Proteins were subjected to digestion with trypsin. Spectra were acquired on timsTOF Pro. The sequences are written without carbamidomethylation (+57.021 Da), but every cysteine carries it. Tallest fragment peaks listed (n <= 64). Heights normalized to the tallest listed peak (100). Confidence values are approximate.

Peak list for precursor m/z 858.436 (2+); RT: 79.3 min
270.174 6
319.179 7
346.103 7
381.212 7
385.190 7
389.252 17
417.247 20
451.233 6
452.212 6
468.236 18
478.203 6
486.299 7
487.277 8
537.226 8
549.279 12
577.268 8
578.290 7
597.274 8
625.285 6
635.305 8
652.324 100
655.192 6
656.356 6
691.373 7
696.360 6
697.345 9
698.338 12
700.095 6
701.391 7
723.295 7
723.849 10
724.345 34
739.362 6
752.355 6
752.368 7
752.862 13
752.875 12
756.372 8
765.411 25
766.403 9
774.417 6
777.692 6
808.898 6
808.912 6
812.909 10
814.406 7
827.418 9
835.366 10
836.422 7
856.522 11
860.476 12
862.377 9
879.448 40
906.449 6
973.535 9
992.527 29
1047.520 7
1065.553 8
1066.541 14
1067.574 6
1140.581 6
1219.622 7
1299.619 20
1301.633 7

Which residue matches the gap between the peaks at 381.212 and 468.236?
The spacing of 87.024 matches serine (S), whose residue mass is 87.032.

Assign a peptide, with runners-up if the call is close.
VLGFCFLNLPSSFSK, 99%

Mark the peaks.
y3 = 381.21, a4 = 389.25, b4 = 417.25, y4 = 468.24, a5 = 549.28, b5 = 577.27, y6-NH3 = 635.31, y6 = 652.32, y12^2 = 723.85, b6 = 724.35, y13^2 = 752.37, y13^2 M+1 = 752.88, y7 = 765.41, y14^2 = 808.91, y8 = 879.45, y9 = 992.53, b9-NH3 = 1047.52, y11 = 1299.62

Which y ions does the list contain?
y3, y4, y6, y7, y8, y9, y11, y12, y13 and y14.